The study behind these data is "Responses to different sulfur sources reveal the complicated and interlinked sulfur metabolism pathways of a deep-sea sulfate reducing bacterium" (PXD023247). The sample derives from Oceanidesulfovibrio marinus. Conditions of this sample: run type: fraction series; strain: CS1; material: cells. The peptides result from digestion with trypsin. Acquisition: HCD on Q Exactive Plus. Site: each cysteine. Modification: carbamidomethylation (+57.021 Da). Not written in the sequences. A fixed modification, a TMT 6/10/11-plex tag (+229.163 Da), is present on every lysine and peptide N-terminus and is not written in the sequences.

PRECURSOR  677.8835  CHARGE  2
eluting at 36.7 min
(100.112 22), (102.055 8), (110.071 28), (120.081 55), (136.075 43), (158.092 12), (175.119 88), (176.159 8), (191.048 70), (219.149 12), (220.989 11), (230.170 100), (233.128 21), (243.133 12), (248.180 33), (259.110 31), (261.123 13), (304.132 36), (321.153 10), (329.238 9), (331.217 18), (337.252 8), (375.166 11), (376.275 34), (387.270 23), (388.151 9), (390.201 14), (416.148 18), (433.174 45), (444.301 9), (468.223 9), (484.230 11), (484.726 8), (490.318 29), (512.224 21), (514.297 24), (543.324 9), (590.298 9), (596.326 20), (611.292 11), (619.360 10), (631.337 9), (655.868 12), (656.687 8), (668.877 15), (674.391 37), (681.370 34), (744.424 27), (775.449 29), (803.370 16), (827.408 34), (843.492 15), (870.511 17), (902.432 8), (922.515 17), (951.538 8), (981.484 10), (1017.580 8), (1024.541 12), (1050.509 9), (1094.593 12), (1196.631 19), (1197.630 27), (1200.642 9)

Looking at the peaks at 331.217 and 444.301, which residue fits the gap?
A residue mass of 113.084, that of leucine or isoleucine (L/I), matches the observed gap of 113.084.

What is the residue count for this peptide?
9 residues long.

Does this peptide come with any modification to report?
The answer is no.

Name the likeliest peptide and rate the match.
TLTEPVFYR - 0.99

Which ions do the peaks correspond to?
230.170 tag ion | 175.119 y1 | 120.081 Imm-F | 136.075 Imm-Y | 674.391 b4 | 681.370 y5 | 331.217 b1 | 870.511 b6 | 668.877 p-H2O++ | 158.092 y1-NH3 | 1024.541 y8 | 321.153 y2-NH3 | 444.301 b2 | 468.223 y3-NH3 | 1017.580 b7 | 102.055 Imm-E

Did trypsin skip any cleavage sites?
No.